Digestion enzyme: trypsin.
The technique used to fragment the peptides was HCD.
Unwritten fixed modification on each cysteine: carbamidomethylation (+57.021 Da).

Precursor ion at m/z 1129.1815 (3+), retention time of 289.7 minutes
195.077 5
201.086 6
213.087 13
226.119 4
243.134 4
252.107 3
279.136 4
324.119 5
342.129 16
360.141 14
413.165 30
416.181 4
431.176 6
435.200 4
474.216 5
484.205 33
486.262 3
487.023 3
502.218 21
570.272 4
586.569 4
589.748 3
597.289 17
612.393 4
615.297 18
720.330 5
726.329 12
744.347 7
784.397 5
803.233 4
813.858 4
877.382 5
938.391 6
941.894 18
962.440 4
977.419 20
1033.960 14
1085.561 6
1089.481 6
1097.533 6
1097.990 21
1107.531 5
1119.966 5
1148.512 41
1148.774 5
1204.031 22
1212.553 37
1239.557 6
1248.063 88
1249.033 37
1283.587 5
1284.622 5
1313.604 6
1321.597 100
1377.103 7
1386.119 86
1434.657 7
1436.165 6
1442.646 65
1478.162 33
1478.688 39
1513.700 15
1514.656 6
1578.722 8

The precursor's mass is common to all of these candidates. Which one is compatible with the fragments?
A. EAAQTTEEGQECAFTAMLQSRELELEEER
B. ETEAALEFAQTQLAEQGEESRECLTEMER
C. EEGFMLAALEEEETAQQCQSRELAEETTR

The answer is B. b and y ions that find a matching peak: 1 for A, 22 for B and 1 for C.

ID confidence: 99%
Explained peaks:
y22^2+: 1321.597
y21^2+: 1248.063
y23^2+: 1386.119
y24^2+: 1442.646
y19^2+: 1148.512
y20^2+: 1212.553
y25^2+: 1478.162
b5-18: 484.205
b4-18: 413.165
y20-17^2+: 1204.031
y18^2+: 1097.990
b5: 502.218
y16^2+: 977.419
b6: 615.297
y15^2+: 941.894
b6-18: 597.289
b3-18: 342.129
y26^2+: 1513.700
b3: 360.141
y17^2+: 1033.960
b2-18: 213.087
b7-18: 726.329
b7: 744.347
y23-18^2+: 1377.103
y21-17^2+: 1239.557
y18-17^2+: 1089.481
b4: 431.176
internal-EA: 201.086
y7: 938.391
y14^2+: 877.382
a5: 474.216
y11^2+: 720.330
b9: 962.440
y3: 435.200
internal-LE: 243.134